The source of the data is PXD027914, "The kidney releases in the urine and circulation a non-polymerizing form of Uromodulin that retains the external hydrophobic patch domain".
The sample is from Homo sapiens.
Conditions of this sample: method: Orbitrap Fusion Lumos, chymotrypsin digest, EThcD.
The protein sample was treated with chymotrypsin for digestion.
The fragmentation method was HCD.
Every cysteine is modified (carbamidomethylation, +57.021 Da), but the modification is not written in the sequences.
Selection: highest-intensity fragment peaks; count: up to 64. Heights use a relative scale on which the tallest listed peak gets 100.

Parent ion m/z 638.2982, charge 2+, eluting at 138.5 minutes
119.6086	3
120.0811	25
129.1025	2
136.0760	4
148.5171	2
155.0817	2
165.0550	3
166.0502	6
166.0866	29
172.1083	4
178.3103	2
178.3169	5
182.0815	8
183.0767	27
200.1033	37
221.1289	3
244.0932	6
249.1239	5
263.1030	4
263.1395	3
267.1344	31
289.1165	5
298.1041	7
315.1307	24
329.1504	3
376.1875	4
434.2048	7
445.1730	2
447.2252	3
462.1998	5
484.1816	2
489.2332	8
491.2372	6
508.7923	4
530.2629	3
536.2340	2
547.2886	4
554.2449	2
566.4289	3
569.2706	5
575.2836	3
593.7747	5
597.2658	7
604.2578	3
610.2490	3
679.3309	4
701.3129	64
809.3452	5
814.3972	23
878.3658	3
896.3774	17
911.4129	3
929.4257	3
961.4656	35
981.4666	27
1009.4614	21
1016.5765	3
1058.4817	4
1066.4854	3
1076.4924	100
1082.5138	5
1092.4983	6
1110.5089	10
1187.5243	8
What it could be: {"AQDFLPDSITF, carrying a sodium ion in place of a proton (+21.982 Da) at an undetermined site": 0.90}
Assigned peaks:
m/z 1076.49: y(9)
m/z 701.31: y(6)
m/z 200.10: b(2)
m/z 961.47: y(8)
m/z 267.13: y(2)
m/z 166.09: y(1)
m/z 183.08: b(2)-NH3
m/z 981.47: a(9)
m/z 120.08: immonium F
m/z 315.13: b(3)
m/z 814.40: y(7)
m/z 1009.46: b(9)
m/z 896.38: b(8)
m/z 1110.51: b(10)
m/z 1187.52: y(10)-NH3
m/z 298.10: b(3)-NH3
m/z 434.20: a(4)
m/z 1092.50: b(10)-H2O
m/z 244.09: int(QD)
m/z 809.35: b(7)
m/z 462.20: b(4)
m/z 1082.51: a(10)
m/z 249.12: y(2)-H2O
m/z 263.10: int(DF)
m/z 1058.48: y(9)-H2O
m/z 376.19: int(DFL)
m/z 172.11: a(2)
m/z 547.29: a(5)
m/z 878.37: b(8)-H2O
m/z 604.26: y(5)
m/z 575.28: b(5)
m/z 536.23: int(PD[Cation:Na]SIT)
m/z 445.17: b(4)-NH3